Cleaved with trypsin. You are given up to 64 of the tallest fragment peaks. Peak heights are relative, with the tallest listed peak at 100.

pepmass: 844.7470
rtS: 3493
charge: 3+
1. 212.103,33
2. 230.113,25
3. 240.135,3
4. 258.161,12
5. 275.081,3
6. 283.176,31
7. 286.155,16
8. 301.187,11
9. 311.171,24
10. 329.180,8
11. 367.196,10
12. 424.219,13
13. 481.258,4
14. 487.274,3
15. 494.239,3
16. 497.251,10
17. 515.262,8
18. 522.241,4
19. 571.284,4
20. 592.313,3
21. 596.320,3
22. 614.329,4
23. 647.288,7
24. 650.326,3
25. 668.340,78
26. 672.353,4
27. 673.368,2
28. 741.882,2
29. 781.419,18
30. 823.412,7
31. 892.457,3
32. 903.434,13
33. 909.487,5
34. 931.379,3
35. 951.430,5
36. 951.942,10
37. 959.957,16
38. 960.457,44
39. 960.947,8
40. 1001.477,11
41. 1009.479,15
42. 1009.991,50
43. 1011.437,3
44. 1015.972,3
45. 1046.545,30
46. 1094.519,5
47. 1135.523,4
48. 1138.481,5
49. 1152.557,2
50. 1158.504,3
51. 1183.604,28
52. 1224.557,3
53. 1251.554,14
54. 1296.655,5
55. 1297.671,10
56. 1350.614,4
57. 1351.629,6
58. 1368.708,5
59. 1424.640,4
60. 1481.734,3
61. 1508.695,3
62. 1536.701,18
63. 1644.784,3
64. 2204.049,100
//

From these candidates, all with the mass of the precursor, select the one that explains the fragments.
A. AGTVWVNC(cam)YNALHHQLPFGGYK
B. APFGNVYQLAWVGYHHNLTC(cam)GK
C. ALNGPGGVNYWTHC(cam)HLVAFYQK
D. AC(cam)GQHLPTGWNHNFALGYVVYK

A, that is, AGTVWVNC(cam)YNALHHQLPFGGYK. Count of matched b and y ions: 16 for A, 0 for B, 0 for C and 0 for D.

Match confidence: 99%
Fragment ions: 212.103 [b3-H2O]; 230.113 [b3]; 258.161 [internal-VW-CO]; 275.081 [internal-NC(cam)]; 286.155 [internal-VW]; 301.187 [a4]; 311.171 [b4-H2O]; 329.180 [b4]; 367.196 [y3]; 424.219 [y4]; 497.251 [b5-H2O]; 515.262 [b5]; 571.284 [y5]; 592.313 [y10²⁺]; 596.320 [b6-H2O]; 614.329 [b6]; 668.340 [y6]; 781.419 [y7]; 892.457 [y8-NH3]; 909.487 [y8]; 951.430 [y16-NH3²⁺]; 959.957 [y16²⁺]; 1009.479 [y17²⁺]; 1046.545 [y9]; 1183.604 [y10]; 2204.049 [y18]